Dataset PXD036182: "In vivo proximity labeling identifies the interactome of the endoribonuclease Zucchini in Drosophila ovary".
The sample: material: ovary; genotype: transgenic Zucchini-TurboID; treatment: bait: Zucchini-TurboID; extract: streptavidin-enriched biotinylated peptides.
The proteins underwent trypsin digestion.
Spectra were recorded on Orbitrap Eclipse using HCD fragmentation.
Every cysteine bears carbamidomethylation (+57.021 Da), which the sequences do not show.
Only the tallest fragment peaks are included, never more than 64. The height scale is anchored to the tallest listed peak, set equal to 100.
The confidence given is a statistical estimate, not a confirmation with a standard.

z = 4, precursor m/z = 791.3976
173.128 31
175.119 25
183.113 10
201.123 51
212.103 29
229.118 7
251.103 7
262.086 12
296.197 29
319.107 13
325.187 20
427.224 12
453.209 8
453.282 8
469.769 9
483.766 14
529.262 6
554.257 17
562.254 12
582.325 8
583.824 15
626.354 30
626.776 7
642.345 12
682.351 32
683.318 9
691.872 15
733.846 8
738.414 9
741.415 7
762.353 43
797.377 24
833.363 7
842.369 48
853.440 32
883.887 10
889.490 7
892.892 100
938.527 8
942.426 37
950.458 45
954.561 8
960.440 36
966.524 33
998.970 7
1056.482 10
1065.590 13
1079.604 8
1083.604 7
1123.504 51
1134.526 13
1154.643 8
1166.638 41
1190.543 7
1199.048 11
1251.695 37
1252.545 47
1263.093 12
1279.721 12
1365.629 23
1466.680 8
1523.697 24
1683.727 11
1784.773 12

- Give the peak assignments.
  892.892 (y14^2), 1123.504 (y8), 201.123 (b2), 842.369 (y13^2), 1252.545 (y9), 950.458 (y24^3), 762.353 (y12^2), 1166.638 (b11), 942.426 (y15^2), 960.440 (y7), 682.351 (y5), 173.128 (a2), 296.197 (b3-H2O), 212.103 (PN internal), 175.119 (y1), 1523.697 (y12), 797.377 (y6), 1365.629 (y10), 325.187 (LPN internal), 554.257 (y4), 583.824 (b11^2), 1134.526 (y19^2), 319.107 (TCG internal), 562.254 (y8^2), 1784.773 (y14), 1263.093 (y21^2), 1279.721 (b12), 262.086 (TC internal), 1683.727 (y13), 1199.048 (y20^2), 1056.482 (y17^2), 883.887 (y14-H2O^2), 183.113 (b2-H2O), 683.318 (y10^2), 453.209 (y3), 1466.680 (y11), 453.282 (PNIK internal), 582.325 (PNIKE internal), 733.846 (y11^2), 229.118 (DI internal), 998.970 (y16^2), 626.776 (y9^2), 833.363 (y13-H2O^2), 1190.543 (y20-NH3^2)

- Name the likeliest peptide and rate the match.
    LSLPNIKEGVDIVTCGTLEYYDKTYDR: 0.99

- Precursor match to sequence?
  Taking 791.3970 as the calculated m/z, the error equals +0.7 ppm.

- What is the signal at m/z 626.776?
  The peak at m/z 626.776 is y9^2: the last 9 residues (EYYDKTYDR), charge 2+.